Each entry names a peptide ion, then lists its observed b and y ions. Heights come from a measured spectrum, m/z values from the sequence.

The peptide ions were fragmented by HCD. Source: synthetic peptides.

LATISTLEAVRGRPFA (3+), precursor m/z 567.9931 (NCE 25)
185.128 [22] b2
286.176 [10] b3
334.176 [1] y3
399.260 [1] b4
437.256 [1] y8²⁺
501.778 [1] y9²⁺
547.299 [1] y5
558.320 [4] y10²⁺
608.844 [12] y11²⁺
652.359 [95] y12²⁺
708.902 [30] y13²⁺
759.425 [100] y14²⁺
794.944 [25] y15²⁺

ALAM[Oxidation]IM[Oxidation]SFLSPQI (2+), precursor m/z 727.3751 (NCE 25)
132.102 [2] y1
185.128 [2] b2
256.166 [2] b3
260.160 [7] y2
357.213 [100] y3
403.201 [6] b4
444.245 [24] y4
516.285 [5] b5
557.329 [1] y5
663.320 [7] b6
704.398 [2] y6
750.352 [6] b7
897.421 [12] b8
938.465 [2] y8
1010.505 [15] b9
1097.537 [28] b10
1322.648 [2] b12

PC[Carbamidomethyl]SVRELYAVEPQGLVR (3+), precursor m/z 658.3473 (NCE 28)
175.119 [11] y1
258.091 [10] b2
274.187 [5] y2
335.206 [42] y6²⁺
365.171 [4] b6²⁺
421.713 [15] b7²⁺
444.293 [7] y4
503.245 [26] b8²⁺
538.763 [49] b9²⁺
566.311 [4] y10²⁺
572.352 [5] y5
588.298 [23] b10²⁺
652.819 [26] b11²⁺
669.404 [100] y6
701.345 [4] b12²⁺
798.447 [26] y7
842.419 [9] b7
858.476 [18] y15²⁺
897.515 [13] y8
938.491 [21] y16²⁺
968.552 [8] y9
1005.482 [6] b8
1076.519 [20] b9
1131.616 [5] y10
1175.588 [7] b10
1304.630 [13] b11

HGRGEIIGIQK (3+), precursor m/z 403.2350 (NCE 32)
147.113 [21] y1
176.098 [1] b3²⁺
195.088 [1] b2
204.609 [1] b4²⁺
269.130 [29] b5²⁺
275.171 [4] y2
325.672 [22] b6²⁺
351.189 [2] b3
382.214 [16] b7²⁺
388.255 [1] y3
408.210 [1] b4
410.725 [100] b8²⁺
445.277 [8] y4
467.267 [10] b9²⁺
531.296 [2] b10²⁺
535.819 [7] y10²⁺
537.253 [18] b5
558.361 [4] y5
650.337 [25] b6
671.445 [1] y6
763.421 [6] b7
820.442 [91] b8
933.526 [8] b9

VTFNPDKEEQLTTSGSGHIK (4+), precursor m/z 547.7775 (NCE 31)
147.113 [47] y1
201.123 [50] b2
260.197 [10] y2
343.185 [7] y7²⁺
348.192 [7] b3
393.709 [9] y8²⁺
397.256 [8] y3
444.233 [10] y9²⁺
454.277 [12] y4
462.235 [17] b4
530.751 [7] b9²⁺
541.309 [19] y5
576.292 [14] y16³⁺
594.780 [13] b10²⁺
598.331 [54] y6
614.306 [7] y17³⁺
629.325 [14] y12²⁺
651.322 [10] b11²⁺
674.314 [9] b6
681.332 [7] b19³⁺
685.363 [93] y7
786.410 [100] y8
863.934 [57] y16²⁺
887.458 [50] y9
920.955 [9] y17²⁺
1000.542 [12] y10
1060.495 [9] b9
1188.553 [8] b10

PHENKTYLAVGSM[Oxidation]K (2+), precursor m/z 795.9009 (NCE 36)
147.113 [5] y1
235.119 [100] b2
294.148 [11] y2
364.162 [17] b3
381.180 [6] y3
438.202 [18] y4
478.204 [10] b4
537.270 [12] y5
606.299 [5] b5
608.307 [13] y6
747.375 [6] y13²⁺
884.455 [4] y8
1054.532 [7] b9
1153.600 [5] b10
1227.640 [4] y11

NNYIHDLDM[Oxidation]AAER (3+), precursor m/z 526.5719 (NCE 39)
175.119 [65] y1
188.103 [3] y3²⁺
229.093 [25] b2
297.139 [3] y5²⁺
304.162 [26] y2
375.199 [78] y3
392.156 [12] b3
411.195 [1] y7²⁺
446.236 [100] y4
493.222 [2] b8²⁺
505.241 [78] b4
537.238 [36] y9²⁺
593.271 [19] y5
593.780 [4] y10²⁺
642.299 [2] b5
708.298 [12] y6
821.382 [9] y7
936.409 [20] y8
985.437 [2] b8
1073.468 [6] y9

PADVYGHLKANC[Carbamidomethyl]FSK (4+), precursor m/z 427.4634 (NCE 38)
147.113 [78] y1
169.097 [69] b2
234.145 [69] y2
284.124 [100] b3
370.672 [14] b7²⁺
381.213 [34] y3
383.193 [29] b4
526.780 [9] b10²⁺
541.244 [27] y4
552.785 [24] y9²⁺
581.295 [27] y10²⁺
655.287 [11] y5
662.827 [28] y11²⁺
726.324 [42] y6
854.419 [45] y7
967.503 [20] y8
1161.583 [9] y10

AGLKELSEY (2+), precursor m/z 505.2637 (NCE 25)
129.066 [3] b2
182.081 [100] y1
242.150 [2] b3
306.689 [1] b6²⁺
311.124 [6] y2
350.205 [2] b7²⁺
370.245 [2] b4
398.156 [6] y3
414.727 [4] b8²⁺
441.234 [2] y7²⁺
469.745 [1] y8²⁺
499.287 [6] b5
511.240 [1] y4
612.372 [26] b6
640.282 [1] y5
699.404 [31] b7
768.377 [9] y6
828.446 [73] b8
881.461 [4] y7
938.483 [5] y8

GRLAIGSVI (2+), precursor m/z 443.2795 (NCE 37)
132.102 [75] y1
199.629 [1] b4²⁺
214.130 [11] b2
231.170 [12] y2
256.171 [1] b5²⁺
327.214 [5] b3
328.198 [1] b7²⁺
398.251 [26] b4
511.335 [20] b5
568.357 [32] b6
655.389 [100] b7
754.457 [12] b8